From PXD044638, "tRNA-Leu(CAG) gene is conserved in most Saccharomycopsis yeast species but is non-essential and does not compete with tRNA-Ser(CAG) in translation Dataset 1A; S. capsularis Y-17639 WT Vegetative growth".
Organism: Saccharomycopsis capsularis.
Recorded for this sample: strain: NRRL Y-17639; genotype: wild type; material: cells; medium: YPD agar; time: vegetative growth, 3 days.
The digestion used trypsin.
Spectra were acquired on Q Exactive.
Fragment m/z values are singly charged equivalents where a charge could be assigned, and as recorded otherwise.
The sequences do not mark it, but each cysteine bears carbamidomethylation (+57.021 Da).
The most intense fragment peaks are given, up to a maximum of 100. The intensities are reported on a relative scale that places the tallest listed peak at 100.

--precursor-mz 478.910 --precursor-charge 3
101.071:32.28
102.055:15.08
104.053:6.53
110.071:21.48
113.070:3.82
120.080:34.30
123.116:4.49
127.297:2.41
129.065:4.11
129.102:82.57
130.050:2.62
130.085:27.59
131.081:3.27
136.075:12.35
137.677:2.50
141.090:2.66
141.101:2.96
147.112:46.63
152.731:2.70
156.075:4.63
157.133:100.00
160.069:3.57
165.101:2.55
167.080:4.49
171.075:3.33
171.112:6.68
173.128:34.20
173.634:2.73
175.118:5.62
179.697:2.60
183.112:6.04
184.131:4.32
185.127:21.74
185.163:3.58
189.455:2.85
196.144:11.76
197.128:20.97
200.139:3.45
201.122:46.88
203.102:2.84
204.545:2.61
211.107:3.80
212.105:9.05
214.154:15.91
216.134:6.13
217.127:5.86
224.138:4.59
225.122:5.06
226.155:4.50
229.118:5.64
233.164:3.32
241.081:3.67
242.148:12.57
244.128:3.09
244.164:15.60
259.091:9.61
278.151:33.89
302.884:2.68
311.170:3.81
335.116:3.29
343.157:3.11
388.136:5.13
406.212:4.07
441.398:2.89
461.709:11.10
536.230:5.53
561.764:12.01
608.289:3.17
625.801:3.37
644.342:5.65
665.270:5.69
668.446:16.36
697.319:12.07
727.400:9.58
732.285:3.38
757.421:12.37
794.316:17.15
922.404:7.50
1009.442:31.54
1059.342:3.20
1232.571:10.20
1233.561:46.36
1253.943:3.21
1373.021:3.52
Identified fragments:
mz,ion
101.071,imm. Q
102.055,imm. E
104.053,imm. M
129.102,y1-H2O
130.085,y1-NH3
147.112,y1
157.133,a2
185.127,b2
278.151,y2
461.709,y7^2
536.230,y4
561.764,y9^2
625.801,y10^2
665.270,y5
794.316,y6
922.404,y7
1009.442,y8
1232.571,y10-H2O
1233.561,y10-NH3
Peptide call: ALQLSKEEEEMK (0.99)
PTMs: none
Elemental formula: C60H103N15O23S
Explained intensity: 52%
Precursor neutral mass: 1433.708 Da
Residues whose order the peaks leave open: A1-L2